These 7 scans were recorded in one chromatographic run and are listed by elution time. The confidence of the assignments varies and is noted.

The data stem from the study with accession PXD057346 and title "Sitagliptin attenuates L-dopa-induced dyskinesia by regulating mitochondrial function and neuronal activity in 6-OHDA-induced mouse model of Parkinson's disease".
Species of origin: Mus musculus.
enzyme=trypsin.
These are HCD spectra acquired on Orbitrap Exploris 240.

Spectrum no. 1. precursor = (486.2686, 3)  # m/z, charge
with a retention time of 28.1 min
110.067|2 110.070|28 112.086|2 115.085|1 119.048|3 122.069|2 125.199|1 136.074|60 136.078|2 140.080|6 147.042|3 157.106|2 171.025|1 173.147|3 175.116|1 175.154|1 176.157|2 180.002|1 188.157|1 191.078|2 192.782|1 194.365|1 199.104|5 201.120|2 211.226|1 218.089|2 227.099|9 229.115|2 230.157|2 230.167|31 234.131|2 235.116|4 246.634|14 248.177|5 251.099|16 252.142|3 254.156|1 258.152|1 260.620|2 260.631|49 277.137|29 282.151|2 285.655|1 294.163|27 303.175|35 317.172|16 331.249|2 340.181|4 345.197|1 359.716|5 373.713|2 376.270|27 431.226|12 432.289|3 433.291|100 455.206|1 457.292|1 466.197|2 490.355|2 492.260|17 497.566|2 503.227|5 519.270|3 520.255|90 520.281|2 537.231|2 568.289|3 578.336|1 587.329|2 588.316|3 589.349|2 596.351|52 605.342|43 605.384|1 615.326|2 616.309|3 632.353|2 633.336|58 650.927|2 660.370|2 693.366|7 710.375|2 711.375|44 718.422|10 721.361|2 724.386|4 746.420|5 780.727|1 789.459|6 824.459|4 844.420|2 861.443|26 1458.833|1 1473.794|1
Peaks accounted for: 433.291 = y2, 520.255 = b4, 136.074 = Imm-Y, 633.336 = b5, 596.351 = y3, 260.631 = b4(2+), 711.375 = y4, 605.342 = a5, 230.167 = intact tag, 277.137 = b2-17, 110.070 = Imm-H, 294.163 = b2, 376.270 = y1, 861.443 = b7, 492.260 = a4, 317.172 = b5(2+), 431.226 = b7(2+), 718.422 = a6, 227.099 = internal PE, 693.366 = y4-18, 746.420 = b6, 503.227 = b4-17, 199.104 = internal PE-28, 340.181 = internal PEL, 824.459 = y5, 616.309 = b5-17, 568.289 = internal PELID, 660.370 = y9(2+), 615.326 = b5-18, 112.086 = Imm-R-17, 229.115 = internal ID, 844.420 = b7-17, 201.120 = internal ID-28, 373.713 = b6(2+), 254.156 = internal RP
Peptide candidates: {"HRPELIDYGK[TMT6plex]": "99%"}
Molecular formula: C63[13C]4H106N17[15N]O18
Explained intensity: 81%
Organism: Mus musculus

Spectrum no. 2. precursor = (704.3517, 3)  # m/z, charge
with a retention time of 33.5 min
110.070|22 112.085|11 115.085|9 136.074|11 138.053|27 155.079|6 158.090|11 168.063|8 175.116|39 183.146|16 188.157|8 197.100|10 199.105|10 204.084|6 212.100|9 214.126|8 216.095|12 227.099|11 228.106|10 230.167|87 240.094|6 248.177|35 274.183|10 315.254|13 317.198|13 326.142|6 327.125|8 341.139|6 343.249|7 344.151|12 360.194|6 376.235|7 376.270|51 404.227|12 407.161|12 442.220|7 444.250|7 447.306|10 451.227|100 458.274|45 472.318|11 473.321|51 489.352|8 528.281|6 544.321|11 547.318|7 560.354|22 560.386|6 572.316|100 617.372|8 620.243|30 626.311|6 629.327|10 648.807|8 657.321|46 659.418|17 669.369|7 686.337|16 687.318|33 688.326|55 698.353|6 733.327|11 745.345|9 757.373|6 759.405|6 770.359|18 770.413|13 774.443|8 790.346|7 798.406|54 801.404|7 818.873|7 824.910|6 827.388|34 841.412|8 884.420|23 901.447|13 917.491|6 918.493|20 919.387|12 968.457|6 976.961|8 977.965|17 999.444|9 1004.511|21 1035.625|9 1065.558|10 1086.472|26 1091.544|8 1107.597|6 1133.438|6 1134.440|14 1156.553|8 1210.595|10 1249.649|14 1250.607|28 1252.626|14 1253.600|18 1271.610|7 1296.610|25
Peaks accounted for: 451.227 = y8(2+), 572.316 = b3, 230.167 = intact tag, 688.326 = y6, 798.406 = b5, 657.321 = y12(2+), 458.274 = b2, 175.116 = y1, 827.388 = y15(2+), 1086.472 = y10-17, 1296.610 = y12-17, 884.420 = y8-17, 770.413 = a5, 901.447 = y8, 315.254 = a1, 216.095 = internal QS, 158.090 = y1-17, 544.321 = a3, 112.085 = Imm-R-17, 227.099 = internal PE, 1210.595 = b9, 199.105 = internal PE-28, 999.444 = y9-17, 212.100 = internal NP, 648.807 = y12-17(2+), 327.125 = internal DNP, 214.126 = internal GR, 669.369 = b4, 343.249 = b1, 818.873 = y15-17(2+), 442.220 = y8-18(2+), 698.353 = p-18(3+), 341.139 = internal NPE, 824.910 = b13(2+)
Peptide candidates: {"[TMT6plex]-LDNPEPISN[Deamidated]GRPQSNSR": "99%"}
Molecular formula: C84[13C]4H144N27[15N]O32
Explained intensity: 49%
Organism: Mus musculus

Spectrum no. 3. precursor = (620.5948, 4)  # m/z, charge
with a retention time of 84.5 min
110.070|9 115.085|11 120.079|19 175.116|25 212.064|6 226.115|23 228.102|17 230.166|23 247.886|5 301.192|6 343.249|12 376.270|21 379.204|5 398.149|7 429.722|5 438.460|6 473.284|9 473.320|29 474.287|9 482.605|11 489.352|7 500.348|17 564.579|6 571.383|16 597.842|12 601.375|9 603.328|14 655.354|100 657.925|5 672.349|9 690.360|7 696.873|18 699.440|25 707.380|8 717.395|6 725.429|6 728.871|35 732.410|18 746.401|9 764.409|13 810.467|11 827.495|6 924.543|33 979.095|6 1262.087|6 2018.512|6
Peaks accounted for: 655.354 = b7(2+), 728.871 = b8(2+), 924.543 = y8, 175.116 = y1, 699.440 = y6, 226.115 = internal PQ, 230.166 = intact tag, 120.079 = Imm-F, 500.348 = y4, 571.383 = y5, 603.328 = b3, 597.842 = b6(2+), 343.249 = b1, 810.467 = y7-17, 672.349 = b4-18, 473.284 = internal K[TMT6plex]N[Deamidated], 474.287 = b2, 707.380 = internal SFK[TMT6plex]N[Deamidated], 690.360 = b4, 827.495 = y7
Peptide candidates: {"[TMT6plex]-IMESFK[TMT6plex]N[Deamidated]M[Oxidation]VPQQALVIR": "90%"}
Molecular formula: C105[13C]8H189N25[15N]2O30S2
Explained intensity: 62%

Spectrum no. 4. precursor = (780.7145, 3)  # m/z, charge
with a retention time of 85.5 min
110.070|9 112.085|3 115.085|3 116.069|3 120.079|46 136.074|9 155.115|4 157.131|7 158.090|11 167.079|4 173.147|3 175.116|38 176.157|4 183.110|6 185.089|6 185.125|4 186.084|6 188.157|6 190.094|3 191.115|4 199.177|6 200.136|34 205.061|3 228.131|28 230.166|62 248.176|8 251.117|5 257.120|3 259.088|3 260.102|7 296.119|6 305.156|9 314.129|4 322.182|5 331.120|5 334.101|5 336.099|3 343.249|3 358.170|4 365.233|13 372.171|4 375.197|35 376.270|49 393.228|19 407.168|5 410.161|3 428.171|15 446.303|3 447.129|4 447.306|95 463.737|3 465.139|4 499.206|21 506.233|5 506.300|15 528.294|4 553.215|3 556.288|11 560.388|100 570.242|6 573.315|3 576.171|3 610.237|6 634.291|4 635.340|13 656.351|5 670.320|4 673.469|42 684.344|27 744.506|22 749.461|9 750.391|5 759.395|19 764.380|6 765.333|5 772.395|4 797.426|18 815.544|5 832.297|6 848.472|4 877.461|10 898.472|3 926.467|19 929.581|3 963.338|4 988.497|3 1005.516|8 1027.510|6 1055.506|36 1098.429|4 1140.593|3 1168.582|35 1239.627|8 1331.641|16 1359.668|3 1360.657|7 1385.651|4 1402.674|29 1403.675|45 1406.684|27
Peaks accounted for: 560.388 = y3, 447.306 = y2, 230.166 = intact tag, 376.270 = y1, 120.079 = Imm-F, 673.469 = y4, 375.197 = b3, 200.136 = a2, 228.131 = b2, 744.506 = y5, 499.206 = internal PSENA, 428.171 = internal PSEN, 296.119 = internal EPS-18, 570.242 = internal PSENAA, 815.544 = y6, 407.168 = internal FMQ, 334.101 = internal GM[Oxidation]E, 506.233 = b4, 765.333 = b6, 331.120 = internal SEN, 1098.429 = b9, 465.139 = internal MGM[Oxidation]E, 634.291 = b5, 314.129 = internal EPS, 358.170 = b3-17, 257.120 = internal NAA, 336.099 = internal MGM[Oxidation], 929.581 = y7
Peptide candidates: {"NLFMQMGM[Oxidation]EPSENAAIIAK[TMT6plex]": "90%", "NLFMQM[Oxidation]GMEPSENAAIIAK[TMT6plex]": "5%"}
Molecular formula: C98[13C]4H167N24[15N]O31S3
Explained intensity: 48%
Organism: Mus musculus

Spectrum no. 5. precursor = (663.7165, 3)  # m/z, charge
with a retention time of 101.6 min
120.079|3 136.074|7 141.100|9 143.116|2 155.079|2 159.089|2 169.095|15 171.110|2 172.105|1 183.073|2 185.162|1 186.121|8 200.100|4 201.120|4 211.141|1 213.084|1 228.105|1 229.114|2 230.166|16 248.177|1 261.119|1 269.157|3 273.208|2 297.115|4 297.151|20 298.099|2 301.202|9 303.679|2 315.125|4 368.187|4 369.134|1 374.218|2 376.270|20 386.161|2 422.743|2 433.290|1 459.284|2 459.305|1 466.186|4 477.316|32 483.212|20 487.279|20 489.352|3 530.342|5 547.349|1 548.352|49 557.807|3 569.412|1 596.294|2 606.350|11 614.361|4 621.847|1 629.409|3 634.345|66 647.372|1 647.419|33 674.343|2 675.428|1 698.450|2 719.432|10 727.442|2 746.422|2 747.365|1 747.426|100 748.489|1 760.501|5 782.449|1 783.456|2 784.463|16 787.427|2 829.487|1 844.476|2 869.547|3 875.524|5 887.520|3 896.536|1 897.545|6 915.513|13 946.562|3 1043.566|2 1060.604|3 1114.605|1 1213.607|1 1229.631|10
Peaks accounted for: 747.426 = b4, 634.345 = b3, 548.352 = y3, 647.419 = y4, 477.316 = y2, 483.212 = internal PAQAD, 376.270 = y1, 297.151 = internal PAQ, 487.279 = b2, 230.166 = intact tag, 169.095 = internal PA, 915.513 = b6, 606.350 = a3, 1229.631 = b9, 719.432 = a4, 301.202 = b1, 141.100 = internal PA-28, 760.501 = y5, 875.524 = y6, 530.342 = y3-18, 315.125 = internal QAD, 201.120 = internal DI-28, 368.187 = internal PAQA, 200.100 = internal AQ, 629.409 = y4-18, 120.079 = Imm-F, 887.520 = a6, 946.562 = y7, 386.161 = internal AQAD, 1043.566 = b7, 596.294 = internal PAQADI, 844.476 = b5, 143.116 = internal VA-28, 159.089 = Imm-W, 171.110 = internal VA, 273.208 = a1, 459.284 = a2, 229.114 = internal DI, 459.305 = y2-18, 1114.605 = b8, 211.141 = internal LP, 172.105 = internal AQ-28
Peptide candidates: {"[TMT6plex]-AWFLPAQADIVATK[TMT6plex]": "99%"}
Molecular formula: C89[13C]8H151N19[15N]2O23
Explained intensity: 83%
Organism: Mus musculus
Termini: one end was not made by the enzyme

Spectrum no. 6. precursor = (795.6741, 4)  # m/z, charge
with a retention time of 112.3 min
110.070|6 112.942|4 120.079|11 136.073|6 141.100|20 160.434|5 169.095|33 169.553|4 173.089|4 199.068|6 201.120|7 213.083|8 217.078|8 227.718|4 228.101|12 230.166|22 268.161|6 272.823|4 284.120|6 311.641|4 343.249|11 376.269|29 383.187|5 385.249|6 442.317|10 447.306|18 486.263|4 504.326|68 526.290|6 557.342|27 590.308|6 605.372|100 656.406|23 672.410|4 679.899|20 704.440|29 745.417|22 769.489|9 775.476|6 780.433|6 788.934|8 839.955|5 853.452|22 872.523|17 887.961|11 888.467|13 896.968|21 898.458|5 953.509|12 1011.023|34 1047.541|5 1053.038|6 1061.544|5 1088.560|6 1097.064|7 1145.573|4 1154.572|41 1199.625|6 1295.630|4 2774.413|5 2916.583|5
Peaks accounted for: 605.372 = y4, 504.326 = y3, 1154.572 = b17(2+), 1011.023 = b14(2+), 169.095 = internal PA, 376.269 = y1, 704.440 = y5, 557.342 = b3, 656.406 = b4, 853.452 = b11(2+), 230.166 = intact tag, 745.417 = b9(2+), 896.968 = b12(2+), 679.899 = b8(2+), 141.100 = internal PA-28, 447.306 = y2, 872.523 = y7, 888.467 = b12-18(2+)+i, 953.509 = b13(2+), 887.961 = b12-18(2+), 343.249 = b1, 442.317 = b2, 769.489 = b5, 213.083 = internal DP, 217.078 = internal SE, 788.934 = b10(2+), 201.120 = internal SL, 1097.064 = b16(2+), 590.308 = internal CEK[TMT6plex], 284.120 = internal ADP, 268.161 = internal PAV, 775.476 = y6, 1053.038 = b15-17(2+), 199.068 = internal SE-18, 1088.560 = b16-17(2+), 1061.544 = b15(2+), 383.187 = internal DPAV, 173.089 = internal TA, 1145.573 = b17-18(2+)
Peptide candidates: {"[TMT6plex]-LVDVICEK[TMT6plex]MSESLDTADPAVTGAK[TMT6plex]": "99%"}
Molecular formula: C129[13C]12H238N29[15N]3O45S2
Explained intensity: 85%
Organism: Mus musculus

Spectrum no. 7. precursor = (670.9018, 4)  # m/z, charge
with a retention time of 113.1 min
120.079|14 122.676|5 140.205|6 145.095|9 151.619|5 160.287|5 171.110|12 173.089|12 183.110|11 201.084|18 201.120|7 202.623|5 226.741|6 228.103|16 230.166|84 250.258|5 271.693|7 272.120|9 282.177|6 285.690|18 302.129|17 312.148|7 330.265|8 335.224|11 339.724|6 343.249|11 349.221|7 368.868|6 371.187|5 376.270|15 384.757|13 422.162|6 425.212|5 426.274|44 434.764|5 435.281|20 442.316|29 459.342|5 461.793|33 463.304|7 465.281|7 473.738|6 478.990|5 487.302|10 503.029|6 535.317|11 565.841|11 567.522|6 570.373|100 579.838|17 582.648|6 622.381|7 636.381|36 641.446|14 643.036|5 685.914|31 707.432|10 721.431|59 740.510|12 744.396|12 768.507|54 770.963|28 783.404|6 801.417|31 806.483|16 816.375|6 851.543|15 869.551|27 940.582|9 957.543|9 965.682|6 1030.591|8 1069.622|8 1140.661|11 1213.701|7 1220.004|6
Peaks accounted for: 570.373 = b3, 230.166 = intact tag, 721.431 = y9(2+), 768.507 = b5, 636.381 = y7(2+), 801.417 = y5, 685.914 = y8(2+), 442.316 = b2, 770.963 = y10(2+), 869.551 = b6, 201.084 = internal AE, 579.838 = y6(2+), 302.129 = internal TAE, 806.483 = y11(2+), 376.270 = y1, 851.543 = b6-18, 641.446 = internal AVLK[TMT6plex], 171.110 = internal AV, 173.089 = internal TA, 740.510 = a5, 744.396 = y4, 343.249 = b1, 183.110 = internal VT-18, 1140.661 = b9, 487.302 = y2, 145.095 = internal TA-28, 940.582 = b7, 272.120 = internal AEA, 1069.622 = b8, 201.120 = internal VT, 783.404 = y5-18, 371.187 = internal AEAV
Peptide candidates: {"[TMT6plex]-IVQVVTAEAVAVLK[TMT6plex]GEQE[Dehydrated]K[TMT6plex]": "55%", "[TMT6plex]-IVQVVTAEAVAVLK[TMT6plex]GE[Dehydrated]QEK[TMT6plex]": "30%"}
Organism: Mus musculus